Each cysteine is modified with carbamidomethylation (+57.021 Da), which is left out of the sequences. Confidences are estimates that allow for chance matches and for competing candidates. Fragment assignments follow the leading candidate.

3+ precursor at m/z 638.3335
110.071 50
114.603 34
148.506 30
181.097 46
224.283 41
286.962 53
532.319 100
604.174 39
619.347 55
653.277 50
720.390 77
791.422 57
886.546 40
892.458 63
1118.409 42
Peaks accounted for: 532.319 is y4, 619.347 is y5, 720.390 is y6, 791.422 is y7, 892.458 is y8, 653.277 is b6, 110.071 is imm. H
Candidate: LDGHTEVTAPTATSPFLR
Certainty: highly likely
Runners-up: none in contention
PTMs: none; Molecular formula: C84H133N23O28; Calculated monoisotopic mass: 1911.9690 Da; Precursor mass error: +5.0 ppm; Bonds covered: 6 of 17; Observed mass: 1911.979 Da; Stretches of unproven order: L1-E6, V7-P10, P15-R18

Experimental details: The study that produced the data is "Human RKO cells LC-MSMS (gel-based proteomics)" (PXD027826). Recorded for this sample: organism: Homo sapiens; strain: RKO; material: cell lysate; treatment: anti-PD-L1 pull-down; extract: immunoprecipitate, in-gel tryptic digest. Digestion protease: trypsin. MS instrument: LTQ Orbitrap Elite | fragmentation: HCD.